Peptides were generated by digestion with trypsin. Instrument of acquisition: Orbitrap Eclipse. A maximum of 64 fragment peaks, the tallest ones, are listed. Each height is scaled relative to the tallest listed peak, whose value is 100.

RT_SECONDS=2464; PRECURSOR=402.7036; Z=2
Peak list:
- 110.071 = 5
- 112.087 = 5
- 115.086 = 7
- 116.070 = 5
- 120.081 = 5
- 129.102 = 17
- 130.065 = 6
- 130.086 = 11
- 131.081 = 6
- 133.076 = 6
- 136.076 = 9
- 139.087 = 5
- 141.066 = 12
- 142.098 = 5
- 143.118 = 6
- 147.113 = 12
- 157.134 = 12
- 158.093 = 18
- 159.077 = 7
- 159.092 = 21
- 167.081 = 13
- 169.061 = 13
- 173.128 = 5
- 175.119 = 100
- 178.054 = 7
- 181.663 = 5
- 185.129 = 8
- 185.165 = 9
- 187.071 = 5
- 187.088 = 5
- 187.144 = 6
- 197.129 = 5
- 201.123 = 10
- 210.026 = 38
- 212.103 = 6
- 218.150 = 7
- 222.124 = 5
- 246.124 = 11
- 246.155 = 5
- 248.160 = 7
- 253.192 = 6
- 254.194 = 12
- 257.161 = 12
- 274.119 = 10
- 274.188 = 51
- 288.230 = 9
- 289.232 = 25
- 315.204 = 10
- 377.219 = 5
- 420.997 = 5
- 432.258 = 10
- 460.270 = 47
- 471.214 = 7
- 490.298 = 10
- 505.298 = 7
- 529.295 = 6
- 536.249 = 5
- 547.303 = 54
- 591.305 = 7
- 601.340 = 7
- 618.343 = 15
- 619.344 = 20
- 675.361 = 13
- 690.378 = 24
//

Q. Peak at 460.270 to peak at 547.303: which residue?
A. A difference of 87.033 is observed; it matches serine (S), residue mass 87.032.

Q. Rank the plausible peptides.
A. EGASWVR (99%)

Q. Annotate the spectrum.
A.
112.087	immonium R-NH3
158.093	y1-NH3+
159.077	a2+
159.092	immonium W
169.061	b2-H2O+
175.119	y1+
187.071	b2+
246.124	internal SW-CO
257.161	y2-NH3+
274.119	internal SW
274.188	y2+
460.270	y3+
529.295	y4-H2O+
547.303	y4+
618.343	y5+
675.361	y6+

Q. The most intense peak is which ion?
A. m/z 175.119 is y1+: the last residue (R), charge 1+.

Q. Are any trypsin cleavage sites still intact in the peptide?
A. Missed sites: 0.

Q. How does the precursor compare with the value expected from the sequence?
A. A theoretical m/z of 402.7036 puts the error at +0.1 ppm.